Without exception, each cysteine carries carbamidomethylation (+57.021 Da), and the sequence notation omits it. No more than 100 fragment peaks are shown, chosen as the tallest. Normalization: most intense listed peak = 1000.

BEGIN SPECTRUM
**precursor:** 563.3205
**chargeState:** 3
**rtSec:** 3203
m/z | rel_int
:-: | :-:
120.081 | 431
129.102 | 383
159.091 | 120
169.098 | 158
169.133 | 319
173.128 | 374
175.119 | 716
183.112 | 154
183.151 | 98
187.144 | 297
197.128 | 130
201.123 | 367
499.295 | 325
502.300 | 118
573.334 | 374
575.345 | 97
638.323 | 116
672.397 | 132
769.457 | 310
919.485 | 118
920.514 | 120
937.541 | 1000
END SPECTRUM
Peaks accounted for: 169.10 int(PA), 169.13 int(PV-CO), 173.13 a2, 175.12 y1, 183.11 b2-H2O, 197.13 int(PV), 201.12 b2, 502.30 y4, 573.33 y5, 638.32 b7, 672.40 y6, 769.46 y7, 919.49 b10, 920.51 y9-NH3, 937.54 y9
Top hit: LSAATGHLPAPVAVIDR
Confidence in the match: confident
Not ruled out: none
Modifications: none
Monoisotopic mass: 1686.9417 Da
Error: -1.2 ppm
Share of listed intensity explained: 72%
Bonds covered: 8 of 16
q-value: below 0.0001
Precursor neutral mass: 1686.940 Da

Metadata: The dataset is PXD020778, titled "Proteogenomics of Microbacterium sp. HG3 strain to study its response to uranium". The material is from Microbacterium sp. Sample conditions: strain: HG3. enzyme=trypsin. Run on Q Exactive HF.